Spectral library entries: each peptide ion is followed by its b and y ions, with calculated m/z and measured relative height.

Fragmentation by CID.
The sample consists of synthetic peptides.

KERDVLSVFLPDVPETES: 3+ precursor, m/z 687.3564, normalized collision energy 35
235.092 , 1 "y2"
258.145 , 1 "b2"
265.140 , 1 "b4^2+"
336.140 , 1 "y3"
371.216 , 1 "b6^2+"
414.732 , 1 "b7^2+"
464.267 , 6 "b8^2+"
529.273 , 1 "b4"
537.801 , 6 "b9^2+"
562.235 , 26 "y5"
594.343 , 49 "b10^2+"
628.341 , 1 "b5"
642.869 , 3 "b11^2+"
661.304 , 2 "y6"
700.383 , 4 "b12^2+"
741.425 , 2 "b6"
749.917 , 100 "b13^2+"
776.331 , 1 "y7"
798.443 , 2 "b14^2+"
828.457 , 1 "b7"
862.965 , 21 "b15^2+"
873.384 , 22 "y8"
901.962 , 1 "y16^2+"
913.488 , 20 "b16^2+"
927.526 , 1 "b8"
978.010 , 30 "b17^2+"
986.468 , 4 "y9"
1074.594 , 1 "b9"
1133.536 , 1 "y10"
1187.678 , 1 "b10"
1232.604 , 1 "y11"
1319.637 , 1 "y12"
1399.758 , 1 "b12"
1432.721 , 1 "y13"
1498.826 , 1 "b13"
1531.789 , 1 "y14"

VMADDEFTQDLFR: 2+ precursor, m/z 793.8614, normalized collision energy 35
231.116 , 6 "b2"
302.153 , 7 "b3"
322.187 , 30 "y2"
390.206 , 1 "y6^2+"
417.180 , 10 "b4"
435.271 , 20 "y3"
528.261 , 1 "y8^2+"
532.207 , 15 "b5"
550.298 , 59 "y4"
585.775 , 4 "y9^2+"
643.288 , 15 "y10^2+"
661.250 , 26 "b6"
678.357 , 81 "y5"
678.807 , 81 "y11^2+"
744.327 , 30 "y12^2+"
779.405 , 100 "y6"
808.318 , 14 "b7"
909.366 , 11 "b8"
926.473 , 79 "y7"
1037.424 , 24 "b9"
1055.516 , 41 "y8"
1152.451 , 18 "b10"
1170.543 , 38 "y9"
1265.535 , 21 "b11"
1285.570 , 38 "y10"
1356.607 , 82 "y11"
1412.604 , 14 "b12"
1487.647 , 1 "y12"

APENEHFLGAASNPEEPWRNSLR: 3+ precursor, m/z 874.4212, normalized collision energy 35
288.203 , 1 "y2"
298.140 , 1 "b3"
375.235 , 1 "y3"
412.183 , 2 "b4"
413.180 , 1 "b7^2+"
416.233 , 1 "y6^2+"
464.759 , 16 "y7^2+"
489.278 , 1 "y4"
498.233 , 1 "b9^2+"
529.281 , 11 "y8^2+"
541.225 , 5 "b5"
569.270 , 1 "b11^2+"
642.328 , 14 "y10^2+"
645.379 , 1 "y5"
678.284 , 14 "b6"
699.350 , 5 "y11^2+"
742.866 , 12 "y12^2+"
778.384 , 19 "y13^2+"
813.903 , 20 "y14^2+"
825.353 , 15 "b7"
831.458 , 5 "y6"
842.414 , 100 "y15^2+"
847.376 , 7 "b16^2+"
898.956 , 78 "y16^2+"
928.511 , 4 "y7"
938.437 , 12 "b8"
972.490 , 79 "y17^2+"
988.942 , 1 "b18^2+"
995.458 , 2 "b9"
1041.019 , 74 "y18^2+"
1057.554 , 2 "y8"
1066.495 , 6 "b10"
1105.541 , 20 "y19^2+"
1124.014 , 1 "b20^2+"
1137.532 , 4 "b11"
1162.562 , 46 "y20^2+"
1167.530 , 2 "b21^2+"
1186.596 , 1 "y9"
1224.072 , 3 "b22^2+"
1224.564 , 5 "b12"
1227.083 , 18 "y21^2+"
1275.610 , 1 "y22^2+"
1283.649 , 1 "y10"
1338.607 , 3 "b13"
1397.692 , 1 "y11"
1435.660 , 1 "b14"
1555.761 , 1 "y13"
1564.703 , 2 "b15"
1693.745 , 2 "b16"
1976.877 , 1 "b18"

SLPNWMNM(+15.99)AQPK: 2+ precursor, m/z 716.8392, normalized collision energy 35
201.123 , 1 "b2"
244.166 , 4 "y2"
298.176 , 1 "b3"
372.224 , 1 "y3"
412.219 , 1 "b4"
418.194 , 1 "y7^2+"
443.261 , 1 "y4"
511.233 , 1 "y8^2+"
568.255 , 1 "y9^2+"
590.297 , 1 "y5"
598.298 , 1 "b5"
616.781 , 100 "y10^2+"
673.323 , 1 "y11^2+"
704.340 , 2 "y6"
729.339 , 1 "b6"
835.380 , 3 "y7"
843.382 , 1 "b7"
990.417 , 1 "b8"
1021.459 , 2 "y8"
1061.454 , 1 "b9"
1135.502 , 1 "y9"
1189.513 , 9 "b10"
1232.555 , 2 "y10"
1286.566 , 1 "b11"